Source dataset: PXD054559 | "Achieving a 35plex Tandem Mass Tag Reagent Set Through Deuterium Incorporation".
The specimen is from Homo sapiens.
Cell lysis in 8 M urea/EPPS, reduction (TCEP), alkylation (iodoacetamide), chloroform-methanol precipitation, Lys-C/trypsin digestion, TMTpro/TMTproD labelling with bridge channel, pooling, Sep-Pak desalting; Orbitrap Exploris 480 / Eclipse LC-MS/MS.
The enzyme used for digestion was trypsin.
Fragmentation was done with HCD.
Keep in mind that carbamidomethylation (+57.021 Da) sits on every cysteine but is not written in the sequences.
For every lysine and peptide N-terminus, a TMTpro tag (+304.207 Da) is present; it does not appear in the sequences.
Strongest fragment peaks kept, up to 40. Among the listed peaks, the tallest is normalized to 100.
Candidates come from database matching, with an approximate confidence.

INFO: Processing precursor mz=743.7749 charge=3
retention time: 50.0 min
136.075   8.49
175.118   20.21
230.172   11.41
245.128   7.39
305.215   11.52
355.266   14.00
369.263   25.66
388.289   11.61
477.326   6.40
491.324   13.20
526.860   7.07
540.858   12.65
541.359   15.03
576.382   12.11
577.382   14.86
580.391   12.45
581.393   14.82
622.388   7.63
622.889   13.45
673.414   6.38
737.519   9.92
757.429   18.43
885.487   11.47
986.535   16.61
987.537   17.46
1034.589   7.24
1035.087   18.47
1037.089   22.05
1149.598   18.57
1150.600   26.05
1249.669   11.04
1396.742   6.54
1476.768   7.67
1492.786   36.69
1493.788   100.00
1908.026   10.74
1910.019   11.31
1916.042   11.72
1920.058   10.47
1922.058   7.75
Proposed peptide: KPFVYTQGQAVLNR, probability 99%
Molecular formula: C90[13C]14H167N23[15N]4O26 | Monoisotopic mass: 2228.2927 Da | Intensity explained: 43% | Bond coverage: 7 of 13 | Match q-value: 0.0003 | Protein: Aminopeptidase B (RNPEP, Q9H4A4) | Organism: Homo sapiens | Order taken from the database: P2-F3, G8-N13
Ions assigned:
- imm(Y), 136.075
- y1, 175.118
- whole tag, 305.215
- b1 2+, 369.263
- b3 2+, 491.324
- b4 2+, 540.858
- b4 2+ isotope, 541.359
- b5 2+, 622.388
- b1, 737.519
- y7, 757.429
- y8, 885.487
- y9, 986.535
- y9 isotope, 987.537
- y10, 1149.598
- y10 isotope, 1150.600
- y13, 1492.786